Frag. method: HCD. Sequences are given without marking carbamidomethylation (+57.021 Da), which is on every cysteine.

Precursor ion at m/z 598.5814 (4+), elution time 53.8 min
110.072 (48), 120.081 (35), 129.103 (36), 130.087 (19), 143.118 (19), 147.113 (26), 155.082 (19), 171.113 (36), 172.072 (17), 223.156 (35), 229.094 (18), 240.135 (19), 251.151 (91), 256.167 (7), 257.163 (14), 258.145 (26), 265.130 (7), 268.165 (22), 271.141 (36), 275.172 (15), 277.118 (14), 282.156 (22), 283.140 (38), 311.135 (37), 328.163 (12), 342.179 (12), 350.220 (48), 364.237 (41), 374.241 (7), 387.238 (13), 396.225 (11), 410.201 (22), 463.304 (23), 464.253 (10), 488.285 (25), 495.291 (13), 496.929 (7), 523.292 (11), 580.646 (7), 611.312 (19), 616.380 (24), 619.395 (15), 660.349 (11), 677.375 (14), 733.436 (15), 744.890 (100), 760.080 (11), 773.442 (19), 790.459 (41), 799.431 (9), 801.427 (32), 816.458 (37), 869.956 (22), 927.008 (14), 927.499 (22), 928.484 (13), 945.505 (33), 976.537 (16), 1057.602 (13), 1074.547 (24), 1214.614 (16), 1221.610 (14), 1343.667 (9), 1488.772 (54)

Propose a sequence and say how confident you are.
IGNGVVIHLPGLFEEAEKNVQK [confident, 99%]

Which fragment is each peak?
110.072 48 imm(H)
120.081 35 imm(F)
129.103 36 y1-H2O
130.087 19 y1-NH3
143.118 19 a2
147.113 26 y1
155.082 19 internal-PG
171.113 36 b2
172.072 17 internal-GN
223.156 35 internal-IH-CO
229.094 18 internal-GNG
240.135 19 n/a
251.151 91 internal-IH
256.167 7 internal-GVV
257.163 14 a3
258.145 26 y2-NH3
265.130 7 n/a
268.165 22 internal-LPG
271.141 36 internal-NGV
275.172 15 y2
277.118 14 internal-FE
282.156 22 n/a
283.140 38 n/a
311.135 37 n/a
328.163 12 internal-GNGV
342.179 12 b4
350.220 48 internal-VIH
364.237 41 internal-IHL
374.241 7 y3
387.238 13 n/a
396.225 11 n/a
410.201 22 n/a
463.304 23 internal-VIHL
464.253 10 y8-H2O++
488.285 25 y4
495.291 13 n/a
496.929 7 y13+++
523.292 11 b6-NH3
580.646 7 n/a
611.312 19 y10++
616.380 24 y5
619.395 15 n/a
660.349 11 n/a
677.375 14 n/a
733.436 15 n/a
744.890 100 y13++
760.080 11 y21+++
773.442 19 n/a
790.459 41 b8
799.431 9 y7-NH3
801.427 32 y14++
816.458 37 y7
869.956 22 y15++
927.008 14 n/a
927.499 22 y8-H2O
928.484 13 y8-NH3
945.505 33 y8
976.537 16 n/a
1057.602 13 n/a
1074.547 24 y9
1214.614 16 n/a
1221.610 14 y10
1343.667 9 n/a
1488.772 54 y13

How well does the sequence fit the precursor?
The deviation from the calculated m/z of 598.5812 is +0.3 ppm.

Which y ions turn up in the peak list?
y1, y2, y3, y4, y5, y7, y8, y9, y10, y13, y14, y15 and y21.

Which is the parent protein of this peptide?
Adenylosuccinate synthetase isozyme 2 (ADSS2, P30520), residues 95 to 116.

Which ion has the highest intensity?
m/z 744.890 is assigned as y13++, that is, the last 13 residues (PGLFEEAEKNVQK), charge 2+.